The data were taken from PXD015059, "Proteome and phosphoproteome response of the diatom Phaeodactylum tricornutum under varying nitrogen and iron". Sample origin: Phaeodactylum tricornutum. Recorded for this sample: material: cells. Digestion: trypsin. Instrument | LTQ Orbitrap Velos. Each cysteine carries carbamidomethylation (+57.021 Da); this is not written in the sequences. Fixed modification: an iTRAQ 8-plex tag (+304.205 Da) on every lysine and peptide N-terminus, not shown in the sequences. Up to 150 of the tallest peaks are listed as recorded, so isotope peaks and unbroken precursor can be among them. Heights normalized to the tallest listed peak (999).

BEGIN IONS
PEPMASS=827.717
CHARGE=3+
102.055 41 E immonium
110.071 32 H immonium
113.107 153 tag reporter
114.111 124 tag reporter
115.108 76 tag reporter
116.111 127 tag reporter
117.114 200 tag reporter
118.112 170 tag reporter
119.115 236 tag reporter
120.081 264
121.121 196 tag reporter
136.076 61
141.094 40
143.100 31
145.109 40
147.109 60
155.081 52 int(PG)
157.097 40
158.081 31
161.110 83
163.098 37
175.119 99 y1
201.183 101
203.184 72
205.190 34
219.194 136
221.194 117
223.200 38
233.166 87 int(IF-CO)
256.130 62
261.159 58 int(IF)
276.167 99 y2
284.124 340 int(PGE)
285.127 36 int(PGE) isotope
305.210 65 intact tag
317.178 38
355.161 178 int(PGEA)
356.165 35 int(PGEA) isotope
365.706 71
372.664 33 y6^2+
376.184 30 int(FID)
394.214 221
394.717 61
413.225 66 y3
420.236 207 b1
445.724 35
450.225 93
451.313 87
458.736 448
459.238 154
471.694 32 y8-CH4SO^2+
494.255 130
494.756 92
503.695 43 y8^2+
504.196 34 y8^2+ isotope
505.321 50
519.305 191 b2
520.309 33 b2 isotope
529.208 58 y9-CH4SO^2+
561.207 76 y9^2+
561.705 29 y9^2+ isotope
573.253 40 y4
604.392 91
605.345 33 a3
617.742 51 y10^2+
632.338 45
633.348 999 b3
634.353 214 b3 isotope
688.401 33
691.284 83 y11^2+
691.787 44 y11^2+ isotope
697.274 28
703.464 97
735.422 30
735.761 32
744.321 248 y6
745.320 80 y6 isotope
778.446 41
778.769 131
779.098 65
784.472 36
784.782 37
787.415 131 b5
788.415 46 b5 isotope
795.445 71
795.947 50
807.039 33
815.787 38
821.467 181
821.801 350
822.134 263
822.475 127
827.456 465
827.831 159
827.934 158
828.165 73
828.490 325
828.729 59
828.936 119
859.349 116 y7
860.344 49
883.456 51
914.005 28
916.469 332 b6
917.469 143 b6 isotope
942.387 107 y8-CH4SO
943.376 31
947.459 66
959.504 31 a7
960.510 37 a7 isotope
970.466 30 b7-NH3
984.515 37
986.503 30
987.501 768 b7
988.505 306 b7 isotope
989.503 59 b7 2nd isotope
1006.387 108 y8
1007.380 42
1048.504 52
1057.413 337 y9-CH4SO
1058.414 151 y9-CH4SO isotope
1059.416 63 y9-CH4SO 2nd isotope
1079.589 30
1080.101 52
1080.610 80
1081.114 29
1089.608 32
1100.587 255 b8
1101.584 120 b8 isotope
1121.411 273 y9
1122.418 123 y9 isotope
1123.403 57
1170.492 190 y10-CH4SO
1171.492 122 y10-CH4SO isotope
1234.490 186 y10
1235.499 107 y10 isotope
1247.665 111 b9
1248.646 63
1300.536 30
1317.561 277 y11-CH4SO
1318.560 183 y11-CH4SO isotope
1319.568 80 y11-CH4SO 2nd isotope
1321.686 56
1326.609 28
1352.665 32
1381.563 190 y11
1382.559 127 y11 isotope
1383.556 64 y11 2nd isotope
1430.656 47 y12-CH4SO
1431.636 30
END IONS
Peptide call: DVNPGEAIFIDM(+15.99)DGNCHTR [very strong]
PTMs: oxidation on M12
Formula: C96[13C]7H161N30[15N]O36S2
Theoretical neutral mass: 2480.1367 Da
Explained intensity: 60%
Bond coverage: 16 of 18
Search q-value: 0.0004
Precursor neutral mass: 2480.129 Da